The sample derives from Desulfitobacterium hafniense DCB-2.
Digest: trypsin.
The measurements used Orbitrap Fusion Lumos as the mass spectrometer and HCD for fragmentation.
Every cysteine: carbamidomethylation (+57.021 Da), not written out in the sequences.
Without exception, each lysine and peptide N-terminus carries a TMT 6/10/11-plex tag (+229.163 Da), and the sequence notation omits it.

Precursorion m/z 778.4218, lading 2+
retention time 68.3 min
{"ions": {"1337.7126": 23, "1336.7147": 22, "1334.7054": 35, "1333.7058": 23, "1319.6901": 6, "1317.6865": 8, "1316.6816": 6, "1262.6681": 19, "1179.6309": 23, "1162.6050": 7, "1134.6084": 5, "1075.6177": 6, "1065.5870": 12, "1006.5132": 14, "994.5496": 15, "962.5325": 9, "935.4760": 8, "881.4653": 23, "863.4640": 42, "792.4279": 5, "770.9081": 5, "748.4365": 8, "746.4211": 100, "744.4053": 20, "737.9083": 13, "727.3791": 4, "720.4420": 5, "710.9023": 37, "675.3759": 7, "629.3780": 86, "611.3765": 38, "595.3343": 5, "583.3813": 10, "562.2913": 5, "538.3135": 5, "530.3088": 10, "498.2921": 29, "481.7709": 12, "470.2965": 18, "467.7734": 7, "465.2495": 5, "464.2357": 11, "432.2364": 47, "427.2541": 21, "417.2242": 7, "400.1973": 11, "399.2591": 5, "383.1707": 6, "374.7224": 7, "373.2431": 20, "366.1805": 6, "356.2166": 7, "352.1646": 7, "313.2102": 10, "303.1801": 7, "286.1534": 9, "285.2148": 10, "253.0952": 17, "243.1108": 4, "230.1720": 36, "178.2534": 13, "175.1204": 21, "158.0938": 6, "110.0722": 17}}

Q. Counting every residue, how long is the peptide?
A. The peptide is 11 residues long.

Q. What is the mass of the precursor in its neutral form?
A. In daltons, 1554.829, from (m/z − 1.00728) × 2.

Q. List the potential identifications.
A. M(+15.99)NALHDVLNQR
Estimated probability: 99%

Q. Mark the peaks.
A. 175.12: y1, 303.18: y2, 417.22: y3, 530.31: y4, 629.38: y5, 744.41: y6, 881.47: y7, 994.55: y8, 1065.59: y9, 1179.63: y10, 562.29: b3, 675.38: b4, 464.24: b6^2, 158.09: y1-NH3, 286.15: y2-NH3, 400.20: y3-NH3, 727.38: y6-NH3, 1162.61: y10-NH3, 427.25: b2-CH4SO, 498.29: b3-CH4SO, 611.38: b4-CH4SO, 748.44: b5-CH4SO, 863.46: b6-CH4SO, 962.53: b7-CH4SO, 1075.62: b8-CH4SO, 746.42: precursor-CH4SO^2, 352.16: internal-HDV, 366.18: internal-LHD, 465.25: internal-LHDV, 110.07: H immonium, 230.17: tag ion

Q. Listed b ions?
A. b3, b4 and b6.

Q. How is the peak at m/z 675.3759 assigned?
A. The peak at m/z 675.3759 is the ion b4, which here means the first 4 residues (MNAL), charge 1+.

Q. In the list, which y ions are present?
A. y1, y2, y3, y4, y5, y6, y7, y8, y9 and y10.